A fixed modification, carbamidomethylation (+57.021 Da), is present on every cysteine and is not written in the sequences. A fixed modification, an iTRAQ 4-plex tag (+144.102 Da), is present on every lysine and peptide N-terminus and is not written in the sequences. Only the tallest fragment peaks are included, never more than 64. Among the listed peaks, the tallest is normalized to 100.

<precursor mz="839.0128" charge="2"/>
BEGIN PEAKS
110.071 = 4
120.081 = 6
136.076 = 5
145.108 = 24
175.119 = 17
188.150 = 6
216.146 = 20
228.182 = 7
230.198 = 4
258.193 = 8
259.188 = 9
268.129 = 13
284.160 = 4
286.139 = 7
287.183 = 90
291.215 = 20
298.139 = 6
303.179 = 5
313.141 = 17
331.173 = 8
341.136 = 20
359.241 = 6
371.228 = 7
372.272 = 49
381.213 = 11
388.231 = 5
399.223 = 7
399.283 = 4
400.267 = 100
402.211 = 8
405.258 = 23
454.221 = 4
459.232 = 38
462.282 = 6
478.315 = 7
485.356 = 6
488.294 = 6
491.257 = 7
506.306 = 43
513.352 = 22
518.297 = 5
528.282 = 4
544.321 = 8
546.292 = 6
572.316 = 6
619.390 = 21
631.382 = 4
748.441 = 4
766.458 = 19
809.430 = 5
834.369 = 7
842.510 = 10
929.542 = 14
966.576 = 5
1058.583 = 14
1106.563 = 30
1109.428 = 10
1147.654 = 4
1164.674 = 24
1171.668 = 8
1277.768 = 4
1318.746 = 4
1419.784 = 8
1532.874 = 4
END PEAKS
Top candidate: AAILPTSIFLTNK
Assignment confidence: 99%
Runners-up: n/a
Modifications: only the fixed ones; Mass error: -0.3 ppm; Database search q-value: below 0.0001; Neutral mass: 1676.011 Da
Matched peaks:
BEGIN PEAKS
110.071 = 4 [n/a]
120.081 = 6 [immonium F]
136.076 = 5 [n/a]
145.108 = 24 [cleaved tag]
175.119 = 17 [n/a]
188.150 = 6 [a1]
216.146 = 20 [b1]
228.182 = 7 [n/a]
230.198 = 4 [n/a]
258.193 = 8 [n/a]
259.188 = 9 [a2]
268.129 = 13 [int(PTS-H2O)]
284.160 = 4 [n/a]
286.139 = 7 [int(PTS)]
287.183 = 90 [b2]
291.215 = 20 [y1]
298.139 = 6 [n/a]
303.179 = 5 [n/a]
313.141 = 17 [n/a]
331.173 = 8 [n/a]
341.136 = 20 [n/a]
359.241 = 6 [n/a]
371.228 = 7 [n/a]
372.272 = 49 [a3]
381.213 = 11 [n/a]
388.231 = 5 [y2-NH3]
399.223 = 7 [int(LPTS)]
399.283 = 4 [n/a]
400.267 = 100 [b3]
402.211 = 8 [n/a]
405.258 = 23 [y2]
454.221 = 4 [n/a]
459.232 = 38 [n/a]
462.282 = 6 [n/a]
478.315 = 7 [n/a]
485.356 = 6 [a4]
488.294 = 6 [y3-H2O]
491.257 = 7 [n/a]
506.306 = 43 [y3]
513.352 = 22 [b4]
518.297 = 5 [n/a]
528.282 = 4 [n/a]
544.321 = 8 [n/a]
546.292 = 6 [int(PTSIF)]
572.316 = 6 [n/a]
619.390 = 21 [y4]
631.382 = 4 [n/a]
748.441 = 4 [y5-H2O]
766.458 = 19 [y5]
809.430 = 5 [n/a]
834.369 = 7 [n/a]
842.510 = 10 [n/a]
929.542 = 14 [n/a]
966.576 = 5 [y7]
1058.583 = 14 [n/a]
1106.563 = 30 [n/a]
1109.428 = 10 [n/a]
1147.654 = 4 [y9-NH3]
1164.674 = 24 [y9]
1171.668 = 8 [n/a]
1277.768 = 4 [y10]
1318.746 = 4 [n/a]
1419.784 = 8 [n/a]
1532.874 = 4 [n/a]
END PEAKS

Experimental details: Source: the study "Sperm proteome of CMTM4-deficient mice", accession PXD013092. The sample analysed here came from Mus musculus. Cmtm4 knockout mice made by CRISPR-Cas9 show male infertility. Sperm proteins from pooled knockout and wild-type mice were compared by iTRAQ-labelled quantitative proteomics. Experimental condition: material: sperm; itraq mix: Cmtm4 knockout and wild type. Peptides were generated by digestion with trypsin. Tandem mass spectra were obtained on Q Exactive.